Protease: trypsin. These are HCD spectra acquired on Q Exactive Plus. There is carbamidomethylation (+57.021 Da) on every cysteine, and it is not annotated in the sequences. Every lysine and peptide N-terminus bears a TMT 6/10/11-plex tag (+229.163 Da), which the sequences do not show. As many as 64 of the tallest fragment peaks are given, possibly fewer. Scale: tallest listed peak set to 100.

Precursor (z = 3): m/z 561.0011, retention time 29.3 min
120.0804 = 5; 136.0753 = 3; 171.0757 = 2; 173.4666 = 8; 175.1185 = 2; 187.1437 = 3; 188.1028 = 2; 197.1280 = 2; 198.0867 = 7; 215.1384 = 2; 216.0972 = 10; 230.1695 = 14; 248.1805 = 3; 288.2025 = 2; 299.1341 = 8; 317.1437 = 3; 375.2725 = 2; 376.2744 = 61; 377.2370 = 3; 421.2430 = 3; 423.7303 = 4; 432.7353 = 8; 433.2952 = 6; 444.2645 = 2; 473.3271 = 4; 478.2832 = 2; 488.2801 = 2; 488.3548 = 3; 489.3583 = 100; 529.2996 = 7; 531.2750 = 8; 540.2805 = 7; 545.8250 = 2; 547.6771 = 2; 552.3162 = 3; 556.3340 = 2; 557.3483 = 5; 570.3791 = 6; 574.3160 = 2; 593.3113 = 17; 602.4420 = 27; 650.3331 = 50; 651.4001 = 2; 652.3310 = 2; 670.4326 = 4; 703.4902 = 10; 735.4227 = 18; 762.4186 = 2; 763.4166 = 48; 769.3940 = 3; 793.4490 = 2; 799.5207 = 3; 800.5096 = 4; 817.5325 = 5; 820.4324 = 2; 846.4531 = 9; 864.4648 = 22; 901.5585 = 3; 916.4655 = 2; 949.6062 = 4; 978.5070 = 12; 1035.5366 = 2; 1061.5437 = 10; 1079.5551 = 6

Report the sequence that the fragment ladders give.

For the precursor at m/z 561.0011 in charge state 3+, the neutral mass is 1679.981 Da.

Start at 19.018 (water plus a proton) and follow the y series from the C-terminus:
y1 376.2744: +357.2566 = K(+229.16)
y2 489.3583: +113.0839 = L/I
y3 602.4420: +113.0837 = L/I
y4 703.4902: +101.0482 = T
y5 817.5325: +114.0423 = N
Delta mass, final y ion to intact peptide (MH+): 863.46 = residues left unassigned

From a start of one proton (1.007), the b ions read from the N-terminal end:
b1 377.2370: +376.2297 = F with the terminal +229.16
b2 478.2832: +101.0462 = T
b3 593.3113: +115.0281 = D
b4 650.3331: +57.0218 = G
b5 763.4166: +113.0835 = L/I
b6 864.4648: +101.0482 = T
b7 978.5070: +114.0422 = N
b8 1079.5551: +101.0481 = T
Step from the final b ion to the whole peptide (MH+ - H2O): 583.42 = residues left unassigned

Peptide match FTDGITNTLLK; calc. mass 1679.986 Da. These steps cannot tell L from I.

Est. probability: 0.99
Annotated peaks:
  489.3583 y2
  376.2744 y1
  650.3331 b4
  763.4166 b5
  602.4420 y3
  864.4648 b6
  735.4227 a5
  593.3113 b3
  230.1695 tag ion
  978.5070 b7
  703.4902 y4
  216.0972 int. TN
  1061.5437 b8-H2O
  846.4531 b6-H2O
  299.1341 int. TNT-H2O
  198.0867 int. TN-H2O
  1079.5551 b8
  120.0804 imm F
  817.5325 y5
  800.5096 y5-NH3
  187.1437 int. IT-CO
  799.5207 y5-H2O
  317.1437 int. TNT
  377.2370 b1
  901.5585 y6-NH3
  188.1028 int. TN-CO
  478.2832 b2
  197.1280 int. IT-H2O
  215.1384 int. IT